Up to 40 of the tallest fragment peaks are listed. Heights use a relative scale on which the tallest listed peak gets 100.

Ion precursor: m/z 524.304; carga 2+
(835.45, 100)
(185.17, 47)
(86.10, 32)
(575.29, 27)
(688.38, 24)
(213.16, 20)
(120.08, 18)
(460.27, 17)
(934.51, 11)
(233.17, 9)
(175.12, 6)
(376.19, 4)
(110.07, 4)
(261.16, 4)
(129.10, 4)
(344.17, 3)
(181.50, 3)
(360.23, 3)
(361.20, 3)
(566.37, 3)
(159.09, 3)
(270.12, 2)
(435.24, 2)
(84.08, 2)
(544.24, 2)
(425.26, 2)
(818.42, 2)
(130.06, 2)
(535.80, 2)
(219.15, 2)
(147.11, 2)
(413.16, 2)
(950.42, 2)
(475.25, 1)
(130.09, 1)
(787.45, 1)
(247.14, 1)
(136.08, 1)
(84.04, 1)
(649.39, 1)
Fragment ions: 175.12 y1, 361.20 y2, 460.27 y3, 575.29 y4, 688.38 y5, 835.45 y6, 934.51 y7, 213.16 b2, 360.23 b3, 344.17 y2-17, 818.42 y6-17, 185.17 a2, 219.15 internal VF-28, 233.17 internal FL-28, 247.14 internal VF, 261.16 internal FL, 376.19 internal FLD, 475.25 internal VFLD, 86.10 L/I immonium, 120.08 F immonium, 159.09 W immonium
Candidate peptides:
  LVFLDVWR [confident]
Mods: none
Calculated mass: 1046.5913 Da
Share of listed intensity explained: 90%
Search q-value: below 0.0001
Observed mass: 1046.593 Da
Order taken from the database: none

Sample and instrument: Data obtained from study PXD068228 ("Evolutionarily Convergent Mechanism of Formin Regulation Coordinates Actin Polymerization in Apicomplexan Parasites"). The sample under study is from Toxoplasma gondii ME49. Sample details: strain: ME49; extract: in-gel tryptic digest. The digestion used trypsin. The mass spectrometer used for acquisition was Orbitrap Eclipse.